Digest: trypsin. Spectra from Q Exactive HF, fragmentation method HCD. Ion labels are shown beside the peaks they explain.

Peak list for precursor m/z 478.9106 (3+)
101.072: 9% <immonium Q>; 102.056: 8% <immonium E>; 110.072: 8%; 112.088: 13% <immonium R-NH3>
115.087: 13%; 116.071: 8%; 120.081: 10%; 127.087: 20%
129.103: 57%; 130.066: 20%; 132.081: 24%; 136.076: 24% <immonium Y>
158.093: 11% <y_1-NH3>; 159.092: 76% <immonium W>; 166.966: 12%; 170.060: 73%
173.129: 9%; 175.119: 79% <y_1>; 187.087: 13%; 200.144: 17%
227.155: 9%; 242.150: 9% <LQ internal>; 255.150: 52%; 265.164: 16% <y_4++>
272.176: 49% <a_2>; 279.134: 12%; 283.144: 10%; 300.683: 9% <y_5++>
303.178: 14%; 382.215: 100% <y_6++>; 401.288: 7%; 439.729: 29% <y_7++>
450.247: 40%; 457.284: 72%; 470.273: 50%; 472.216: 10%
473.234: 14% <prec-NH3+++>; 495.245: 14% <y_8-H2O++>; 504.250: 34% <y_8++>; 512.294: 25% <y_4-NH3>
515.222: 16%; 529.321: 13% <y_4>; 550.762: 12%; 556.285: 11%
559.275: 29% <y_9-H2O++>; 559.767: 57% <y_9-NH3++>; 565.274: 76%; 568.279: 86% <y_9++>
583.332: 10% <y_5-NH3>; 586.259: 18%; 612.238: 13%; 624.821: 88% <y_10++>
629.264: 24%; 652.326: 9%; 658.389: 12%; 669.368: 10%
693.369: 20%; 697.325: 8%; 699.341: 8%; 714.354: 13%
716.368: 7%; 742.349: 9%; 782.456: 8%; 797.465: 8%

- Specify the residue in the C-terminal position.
  Arginine, symbol R.

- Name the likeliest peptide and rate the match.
  - WLQEDYAPTRR | 0.99

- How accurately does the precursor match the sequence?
  A theoretical m/z of 478.9090 puts the error at +3.3 ppm.